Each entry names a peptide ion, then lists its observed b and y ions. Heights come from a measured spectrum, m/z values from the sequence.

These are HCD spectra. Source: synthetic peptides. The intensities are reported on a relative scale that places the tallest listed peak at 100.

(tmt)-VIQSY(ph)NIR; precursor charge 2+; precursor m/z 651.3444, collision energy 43
```text
1) 175.119   100.0 "y_1"
2) 288.203   13.0 "y_2"
3) 329.239   64.0 "b_1"
4) 402.246   5.0 "y_3"
5) 442.323   33.0 "b_2"
6) 570.381   29.0 "b_3"
7) 645.276   3.0 "y_4"
8) 657.413   17.0 "b_4"
9) 732.308   7.0 "y_5"
10) 900.443   6.0 "b_5"
11) 973.450   13.0 "y_7"
12) 1014.486   10.0 "b_6"
```

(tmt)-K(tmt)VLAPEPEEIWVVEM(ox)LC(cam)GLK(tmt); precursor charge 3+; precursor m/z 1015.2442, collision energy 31
```text
1) 376.276   29.8 "y_1"
2) 435.812   7.0 "b_4 2+"
3) 483.769   1.8 "y_6 2+"
4) 489.360   7.0 "y_2"
5) 546.381   21.1 "y_3"
6) 548.860   12.3 "b_6 2+"
7) 587.428   3.5 "b_1"
8) 661.908   7.0 "b_8 2+"
9) 706.412   42.1 "y_4"
10) 726.429   71.9 "b_9 2+"
11) 782.971   100.0 "b_10 2+"
12) 799.581   7.0 "b_3"
13) 819.496   26.3 "y_5"
14) 870.618   21.1 "b_4"
15) 876.011   57.9 "b_11 2+"
16) 925.545   56.2 "b_12 2+"
17) 966.531   15.8 "y_6"
18) 975.079   15.8 "b_13 2+"
19) 1039.601   19.3 "b_14 2+"
20) 1095.574   28.1 "y_7"
21) 1113.118   10.5 "b_15 2+"
22) 1169.660   3.5 "b_16 2+"
23) 1194.642   33.3 "y_8"
24) 1293.711   15.8 "y_9"
25) 1334.728   3.5 "b_19 2+"
26) 1451.851   5.3 "b_9"
27) 1479.790   8.8 "y_10"
28) 1564.935   8.8 "b_10"
```

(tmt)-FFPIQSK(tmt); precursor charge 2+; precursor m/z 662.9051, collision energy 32
```text
1) 376.276   12.0 "y_1"
2) 377.239   67.0 "b_1"
3) 401.255   4.0 "y_5 2+"
4) 463.308   24.0 "y_2"
5) 474.789   7.0 "y_6 2+"
6) 524.307   71.0 "b_2"
7) 591.366   27.0 "y_3"
8) 621.360   4.0 "b_3"
9) 704.450   9.0 "y_4"
10) 734.444   11.0 "b_4"
11) 801.503   100.0 "y_5"
12) 862.502   9.0 "b_5"
13) 948.572   37.0 "y_6"
```

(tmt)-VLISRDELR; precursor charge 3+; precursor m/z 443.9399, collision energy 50
```text
1) 175.119   76.0 "y_1"
2) 288.203   40.0 "y_2"
3) 329.239   100.0 "b_1"
4) 399.774   2.0 "b_5 2+"
5) 417.246   18.0 "y_3"
6) 442.323   48.0 "b_2"
7) 457.287   4.0 "b_6 2+"
8) 532.273   9.0 "y_4"
9) 555.407   6.0 "b_3"
10) 642.439   2.0 "b_4"
```

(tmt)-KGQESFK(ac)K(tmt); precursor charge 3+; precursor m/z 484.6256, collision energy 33
```text
1) 272.176   3.0 "b_3 2+"
2) 273.694   26.0 "y_2 2+"
3) 336.698   5.0 "b_4 2+"
4) 347.228   17.0 "y_3 2+"
5) 376.276   100.0 "y_1"
6) 380.214   4.0 "b_5 2+"
7) 390.744   5.0 "y_4 2+"
8) 415.287   31.0 "b_2"
9) 543.345   33.0 "b_3"
10) 546.381   75.0 "y_2"
11) 672.388   15.0 "b_4"
12) 693.450   26.0 "y_3"
13) 759.420   13.0 "b_5"
14) 780.482   18.0 "y_4"
15) 906.488   5.0 "b_6"
```

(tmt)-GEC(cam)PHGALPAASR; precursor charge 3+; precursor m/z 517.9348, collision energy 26
```text
1) 175.119   7.0 "y_1"
2) 251.143   4.0 "y_5 2+"
3) 333.188   1.0 "y_3"
4) 404.225   3.0 "y_4"
5) 405.692   73.0 "b_5 2+"
6) 416.234   7.0 "b_2"
7) 434.203   48.0 "b_6 2+"
8) 440.243   6.0 "y_9 2+"
9) 469.721   96.0 "b_7 2+"
10) 488.770   5.0 "y_10 2+"
11) 501.278   92.0 "y_5"
12) 526.263   100.0 "b_8 2+"
13) 568.785   5.0 "y_11 2+"
14) 576.265   23.0 "b_3"
15) 610.308   4.0 "b_10 2+"
16) 614.362   20.0 "y_6"
17) 645.827   6.0 "b_11 2+"
18) 673.318   2.0 "b_4"
19) 685.399   16.0 "y_7"
20) 689.343   3.0 "b_12 2+"
21) 742.421   66.0 "y_8"
22) 879.480   6.0 "y_9"
```

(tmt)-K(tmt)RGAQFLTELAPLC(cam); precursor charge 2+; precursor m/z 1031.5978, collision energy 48
```text
1) 179.048   100.0 "y_1"
2) 292.133   40.0 "y_2"
3) 389.185   13.0 "y_3"
4) 587.428   23.0 "b_1"
5) 630.403   19.0 "b_7 2+"
6) 680.927   17.0 "b_8 2+"
7) 743.529   5.0 "b_2"
8) 745.448   15.0 "b_9 2+"
9) 801.990   3.0 "b_10 2+"
10) 871.588   5.0 "b_4"
11) 999.646   3.0 "b_5"
12) 1489.889   3.0 "b_9"
```

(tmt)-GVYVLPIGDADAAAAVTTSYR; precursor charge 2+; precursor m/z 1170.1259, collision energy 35
```text
1) 175.119   12.0 "y_1"
2) 287.192   15.0 "b_1"
3) 338.182   2.0 "y_2"
4) 386.260   36.0 "b_2"
5) 425.214   3.0 "y_3"
6) 526.262   3.0 "y_4"
7) 549.323   70.0 "b_3"
8) 627.310   4.0 "y_5"
9) 648.392   100.0 "b_4"
10) 726.378   2.0 "y_6"
11) 761.476   79.0 "b_5"
12) 789.892   2.0 "y_16 2+"
13) 797.415   4.0 "y_7"
14) 846.434   1.0 "y_17 2+"
15) 858.529   3.0 "b_6"
16) 868.452   4.0 "y_8"
17) 939.489   4.0 "y_9"
18) 971.613   6.0 "b_7"
19) 1010.527   40.0 "y_10"
20) 1028.634   3.0 "b_8"
21) 1125.553   4.0 "y_11"
22) 1143.661   7.0 "b_9"
23) 1196.591   33.0 "y_12"
24) 1311.618   5.0 "y_13"
25) 1329.725   7.0 "b_11"
26) 1368.639   14.0 "y_14"
27) 1400.762   2.0 "b_12"
28) 1471.799   2.0 "b_13"
29) 1481.723   5.0 "y_15"
30) 1542.837   2.0 "b_14"
31) 1578.776   73.0 "y_16"
32) 1613.874   2.0 "b_15"
33) 1691.860   15.0 "y_17"
34) 1790.928   6.0 "y_18"
35) 1953.992   5.0 "y_19"
```